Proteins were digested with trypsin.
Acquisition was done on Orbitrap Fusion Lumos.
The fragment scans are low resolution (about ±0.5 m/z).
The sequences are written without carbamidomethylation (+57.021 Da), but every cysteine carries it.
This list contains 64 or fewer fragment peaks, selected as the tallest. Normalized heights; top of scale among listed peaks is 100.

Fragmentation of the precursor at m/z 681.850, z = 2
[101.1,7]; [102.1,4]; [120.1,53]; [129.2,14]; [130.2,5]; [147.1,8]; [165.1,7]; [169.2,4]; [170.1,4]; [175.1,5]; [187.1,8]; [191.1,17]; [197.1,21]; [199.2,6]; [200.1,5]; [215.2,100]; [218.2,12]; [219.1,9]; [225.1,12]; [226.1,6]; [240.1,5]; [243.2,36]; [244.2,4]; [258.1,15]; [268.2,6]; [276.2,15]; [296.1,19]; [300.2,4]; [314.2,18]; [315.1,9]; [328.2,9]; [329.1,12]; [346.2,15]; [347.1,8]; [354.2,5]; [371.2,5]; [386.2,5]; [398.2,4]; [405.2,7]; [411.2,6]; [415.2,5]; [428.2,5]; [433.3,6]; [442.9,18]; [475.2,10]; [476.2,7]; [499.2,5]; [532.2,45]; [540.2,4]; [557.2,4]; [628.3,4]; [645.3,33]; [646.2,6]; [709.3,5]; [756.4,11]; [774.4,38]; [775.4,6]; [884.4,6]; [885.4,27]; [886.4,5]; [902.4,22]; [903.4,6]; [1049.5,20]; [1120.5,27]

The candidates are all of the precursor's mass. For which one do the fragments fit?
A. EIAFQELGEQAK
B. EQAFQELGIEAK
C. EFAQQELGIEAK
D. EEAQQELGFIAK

Selected: A, EIAFQELGEQAK. Matched b and y ion counts: 12 for A, 7 for B, 5 for C and 3 for D.

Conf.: 0.99
Peak annotations: 215.2 is a2+, 120.1 is immonium F, 532.2 is y5+, 774.4 is y7+, 243.2 is b2+, 645.3 is y6+, 885.4 is y8-NH3+, 1120.5 is y10+, 902.4 is y8+, 1049.5 is y9+, 296.1 is b3-H2O+, 314.2 is b3+, 442.9 is y8-H2O++, 346.2 is y3+, 129.2 is y1-H2O+, 329.1 is y3-NH3+, 225.1 is b2-H2O+, 218.2 is y2+, 756.4 is y7-H2O+, 475.2 is y4+, 328.2 is y3-H2O+, 147.1 is y1+, 646.2 is y6+ isotope, 884.4 is y8-H2O+, 433.3 is a4+, 903.4 is y8+ isotope, 775.4 is y7+ isotope, 886.4 is y8-NH3+ isotope, 628.3 is y6-NH3+